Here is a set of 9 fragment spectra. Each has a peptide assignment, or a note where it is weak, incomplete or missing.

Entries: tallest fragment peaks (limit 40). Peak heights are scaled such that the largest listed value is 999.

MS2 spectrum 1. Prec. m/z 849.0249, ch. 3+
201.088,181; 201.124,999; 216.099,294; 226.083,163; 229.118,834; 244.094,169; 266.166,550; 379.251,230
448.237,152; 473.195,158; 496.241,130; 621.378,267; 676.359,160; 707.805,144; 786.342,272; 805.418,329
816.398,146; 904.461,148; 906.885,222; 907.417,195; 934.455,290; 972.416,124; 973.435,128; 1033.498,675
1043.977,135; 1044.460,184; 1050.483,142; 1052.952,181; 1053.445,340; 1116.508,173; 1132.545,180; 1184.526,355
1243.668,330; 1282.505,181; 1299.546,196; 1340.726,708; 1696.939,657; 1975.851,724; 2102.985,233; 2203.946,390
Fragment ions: a2 201.124, b2 229.118, b9 1033.498, y2 266.166, y7-H3PO4 805.418, y5 621.378, y3 379.251, b4 473.195, internal K(+4.03)ADE 448.237, b8 904.461, y12-H3PO4(2+) 707.805
Best hit: VEEDLK(+4.03)ADEPS(+79.97)SEES(+79.97)DLEIDK(+4.03)
Confidence in the match: 55%
Other contenders: VEEDLK(+4.03)ADEPSS(+79.97)EES(+79.97)DLEIDK(+4.03) (30%); other (15%)
The fragments leave the site open.

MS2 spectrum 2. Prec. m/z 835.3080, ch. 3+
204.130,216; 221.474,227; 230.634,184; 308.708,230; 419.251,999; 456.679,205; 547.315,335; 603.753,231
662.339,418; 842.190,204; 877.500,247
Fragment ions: no assignments
Best hit: no peptide assigned

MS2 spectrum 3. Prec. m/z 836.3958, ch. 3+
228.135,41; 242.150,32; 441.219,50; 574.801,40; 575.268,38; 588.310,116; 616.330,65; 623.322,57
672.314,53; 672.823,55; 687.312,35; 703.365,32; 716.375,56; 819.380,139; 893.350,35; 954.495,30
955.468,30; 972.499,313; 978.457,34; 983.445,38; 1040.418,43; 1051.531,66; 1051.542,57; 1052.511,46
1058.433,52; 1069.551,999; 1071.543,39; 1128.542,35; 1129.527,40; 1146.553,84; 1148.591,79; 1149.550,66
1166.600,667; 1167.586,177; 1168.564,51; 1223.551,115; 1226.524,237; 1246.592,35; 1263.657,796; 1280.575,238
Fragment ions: y10 1069.551, y12 1263.657, y11 1166.600, y9 972.499, b11-H2O 1226.524, b11-H3PO4 1146.553, y11-H2O 1148.591, y5 616.330, y10-H2O 1051.542, y12-H2O(2+) 623.322, y14-H2O(2+) 716.375, b9 1058.433, b4-H3PO4 441.219, y10-NH3 1052.511, b9-H2O 1040.418, y11-H2O(2+) 574.801, b8-H2O 893.350, y6 703.365, y9-NH3 955.468, y9-H2O 954.495
Best hit: IPM(+15.99)T(+79.97)PTSSFVSPPPPTASPHSNR(+6.02)
Confidence in the match: 50%
Other contenders: IPM(+15.99)TPTSSFVS(+79.97)PPPPTASPHSNR(+6.02) (20%); IPM(+15.99)TPTS(+79.97)SFVSPPPPTASPHSNR(+6.02) (10%); IPM(+15.99)TPT(+79.97)SSFVSPPPPTASPHSNR(+6.02) (10%); other (10%)
The fragments leave the site open.

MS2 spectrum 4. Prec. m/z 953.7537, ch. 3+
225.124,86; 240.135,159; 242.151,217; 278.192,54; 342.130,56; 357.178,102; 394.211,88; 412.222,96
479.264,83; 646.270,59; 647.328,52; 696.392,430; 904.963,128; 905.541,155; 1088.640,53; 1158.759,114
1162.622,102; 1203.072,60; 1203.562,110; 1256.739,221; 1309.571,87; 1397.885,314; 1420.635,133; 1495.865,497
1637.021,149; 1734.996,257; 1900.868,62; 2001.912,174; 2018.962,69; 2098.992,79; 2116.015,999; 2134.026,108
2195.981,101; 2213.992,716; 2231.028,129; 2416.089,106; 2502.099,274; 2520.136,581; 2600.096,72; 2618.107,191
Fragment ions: y20-H3PO4 2116.015, y20 2213.992, y24-H3PO4 2520.136, y6 696.392, b2 242.151, y24 2618.107, y18 2001.912, y21-H3PO4 2231.028, b3 357.178, y20-H2O 2195.981, y24(2+) 1309.571, b2-NH3 225.124, y24-H2O 2600.096, y19-H3PO4 2018.962, y17 1900.868, b6 646.270, y2 278.192
Best hit: LQDSSDPDTGSEEEGSSR(+6.02)LS(+79.97)PPHSPR(+6.02)
Confidence in the match: 60%
Other contenders: LQDSSDPDTGSEEEGSS(+79.97)R(+6.02)LSPPHSPR(+6.02) (10%); LQDSSDPDTGSEEEGS(+79.97)SR(+6.02)LSPPHSPR(+6.02) (10%); LQDSSDPDTGS(+79.97)EEEGSSR(+6.02)LSPPHSPR(+6.02) (5%); other (15%)
The fragments leave the site open.

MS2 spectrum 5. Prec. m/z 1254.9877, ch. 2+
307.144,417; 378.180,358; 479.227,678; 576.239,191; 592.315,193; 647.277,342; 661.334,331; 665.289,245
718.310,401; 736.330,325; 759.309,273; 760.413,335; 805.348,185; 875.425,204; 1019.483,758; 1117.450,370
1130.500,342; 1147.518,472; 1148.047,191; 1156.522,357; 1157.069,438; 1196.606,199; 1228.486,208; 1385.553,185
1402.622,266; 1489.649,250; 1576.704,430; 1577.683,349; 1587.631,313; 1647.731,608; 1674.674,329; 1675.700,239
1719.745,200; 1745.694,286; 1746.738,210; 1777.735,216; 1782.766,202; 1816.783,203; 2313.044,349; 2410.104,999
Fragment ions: y10-H3PO4 1019.483, y4 479.227, y2 307.144, b8-H2O 718.310, y10 1117.450, y3 378.180, b7-H2O 647.277, y7-H3PO4 760.413, y6-H3PO4 661.334, y16-H3PO4 1674.674, b8 736.330, y15-H3PO4 1587.631, y17-H3PO4 1745.694, y6 759.309, b7 665.289, y11-NH3 1228.486, y8-H3PO4 875.425, y5 592.315, b6-H2O 576.239, y13-H3PO4 1385.553, b9-H2O 805.348
Best hit: GGSYTQAASSDS(+79.97)AQGSDVS(+79.97)LTAC(+57.02)K at M+1
Confidence in the match: 60%
Other contenders: GGSYTQAASS(+79.97)DSAQGSDVS(+79.97)LTAC(+57.02)K at M+1 (35%)
The fragments leave the site open.

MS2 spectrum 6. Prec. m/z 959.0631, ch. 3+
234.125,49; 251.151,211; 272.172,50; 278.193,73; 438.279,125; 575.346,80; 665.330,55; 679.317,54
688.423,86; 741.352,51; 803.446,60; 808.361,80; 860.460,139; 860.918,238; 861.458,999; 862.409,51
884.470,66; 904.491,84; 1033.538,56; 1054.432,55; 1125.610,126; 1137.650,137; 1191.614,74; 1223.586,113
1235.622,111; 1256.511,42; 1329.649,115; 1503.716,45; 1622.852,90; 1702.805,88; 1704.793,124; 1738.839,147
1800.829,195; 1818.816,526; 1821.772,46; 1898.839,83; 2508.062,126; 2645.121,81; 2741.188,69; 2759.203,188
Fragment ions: b2 251.151, y4 438.279, y6 688.423, y8 904.491, b7 808.361, y5 575.346, y11 1191.614, y7 803.446, y9 1033.538, b9 1054.432, b6 679.317, y17-H3PO4(2+) 862.409, y17 1821.772
Best hit: LHNENAEMDSDSSSS(+79.97)GTETDLHGSLR(+6.02)
Confidence in the match: 25%
Other contenders: LHNENAEMDSDSS(+79.97)SSGTETDLHGSLR(+6.02) (20%); LHNENAEMDSDS(+79.97)SSSGTETDLHGSLR(+6.02) (20%); LHNENAEMDSDSSS(+79.97)SGTETDLHGSLR(+6.02) (20%); other (15%)
The fragments leave the site open.

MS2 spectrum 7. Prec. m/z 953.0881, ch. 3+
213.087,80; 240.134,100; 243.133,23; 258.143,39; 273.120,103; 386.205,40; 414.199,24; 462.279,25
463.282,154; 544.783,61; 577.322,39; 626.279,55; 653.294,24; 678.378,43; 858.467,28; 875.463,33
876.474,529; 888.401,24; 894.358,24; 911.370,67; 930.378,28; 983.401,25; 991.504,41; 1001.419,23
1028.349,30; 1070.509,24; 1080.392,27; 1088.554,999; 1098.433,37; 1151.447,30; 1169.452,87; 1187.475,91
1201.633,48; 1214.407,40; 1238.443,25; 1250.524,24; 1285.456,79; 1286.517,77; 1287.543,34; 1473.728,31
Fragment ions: y11 1088.554, y9 876.474, y5 463.282, internal SGQ 273.120, internal AVS-H2O 240.134, b12-H3PO4 1187.475, internal PD 213.087, b12 1285.456, b13-H3PO4 1286.517, y11(2+) 544.783, internal PDPTTN 626.279, y12 1201.633, y7 678.378, y10 991.504, b11 1214.407, internal SGQL 386.205, y6 577.322, internal AVS 258.143, y15 1473.728, b9 1028.349, y9-H2O 858.467, b9-H3PO4 930.378, internal PTTN 414.199, b10-H3PO4 1001.419
Best hit: EEGS(+79.97)LSDTEADAVSGQLPDPTTNPSAGK(+4.03)
Confidence in the match: 50%
Other contenders: EEGSLS(+79.97)DTEADAVSGQLPDPTTNPSAGK(+4.03) (30%); EEGSLSDT(+79.97)EADAVSGQLPDPTTNPSAGK(+4.03) (10%)
The fragments leave the site open.

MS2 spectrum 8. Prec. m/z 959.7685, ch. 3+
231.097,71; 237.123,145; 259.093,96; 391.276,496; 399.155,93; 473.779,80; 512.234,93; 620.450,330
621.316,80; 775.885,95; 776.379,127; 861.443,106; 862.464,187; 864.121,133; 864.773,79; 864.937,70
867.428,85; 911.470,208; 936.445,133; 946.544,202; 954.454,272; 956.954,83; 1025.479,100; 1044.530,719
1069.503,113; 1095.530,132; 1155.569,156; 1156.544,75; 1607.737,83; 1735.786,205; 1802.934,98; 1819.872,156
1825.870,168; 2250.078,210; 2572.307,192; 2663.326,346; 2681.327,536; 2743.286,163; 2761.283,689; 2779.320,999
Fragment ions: y8 1044.530, y3 391.276, y5 620.450, b9 954.454, y20-H3PO4 2250.078, b17-H3PO4 1735.786, y16-H3PO4 1825.870, y9-NH3 1155.569, b9-H2O 936.445, y18-H3PO4(2+) 1025.479, b2 259.093, b5-H2O 512.234, b4-H2O 399.155, b8 867.428, b16-H3PO4 1607.737, y17-H3PO4(2+) 956.954, y8-H3PO4(2+) 473.779, y10-H3PO4(2+) 621.316, a2 231.097
Best hit: EEASLLSHSPGTSNQS(+79.97)QPC(+57.02)S(+79.97)PK(+4.03)PIR(+6.02)
Confidence in the match: 50%
Other contenders: EEASLLSHSPGTS(+79.97)NQSQPC(+57.02)S(+79.97)PK(+4.03)PIR(+6.02) (20%); EEASLLSHSPGT(+79.97)SNQSQPC(+57.02)S(+79.97)PK(+4.03)PIR(+6.02) (15%)
The fragments leave the site open.

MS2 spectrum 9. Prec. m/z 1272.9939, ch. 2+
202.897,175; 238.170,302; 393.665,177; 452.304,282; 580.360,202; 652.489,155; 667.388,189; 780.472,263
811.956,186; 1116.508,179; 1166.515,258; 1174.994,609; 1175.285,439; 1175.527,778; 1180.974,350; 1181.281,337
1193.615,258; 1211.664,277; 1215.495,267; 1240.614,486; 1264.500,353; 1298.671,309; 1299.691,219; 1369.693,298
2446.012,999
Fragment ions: parent-NH3(2+) 1264.500, y12 1298.671, y2 238.170, y13 1369.693, y4 452.304, y11 1211.664, y21(2+) 1215.495, y7 780.472, y11-H2O 1193.615, y21-H3PO4(2+) 1166.515, y5 580.360, y6 667.388
Best hit: DSHS(+79.97)S(+79.97)EEDEASSQTDLSQTISK(+4.03)
Confidence in the match: 30%
Other contenders: DS(+79.97)HS(+79.97)SEEDEASSQTDLSQTISK(+4.03) (30%); DS(+79.97)HSS(+79.97)EEDEASSQTDLSQTISK(+4.03) (25%); other (15%)
The fragments leave the site open.

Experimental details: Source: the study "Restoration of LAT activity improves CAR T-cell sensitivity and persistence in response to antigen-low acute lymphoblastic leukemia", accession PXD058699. The sample derives from Homo sapiens. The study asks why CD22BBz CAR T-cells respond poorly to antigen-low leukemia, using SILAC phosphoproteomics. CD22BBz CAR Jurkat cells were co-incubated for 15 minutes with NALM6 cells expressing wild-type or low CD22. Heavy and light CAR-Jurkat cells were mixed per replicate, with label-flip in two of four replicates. The proteins had been digested by trypsin. Instrument | Q Exactive HF-X. Fragment m/z values are singly charged equivalents where a charge could be assigned, and as recorded otherwise.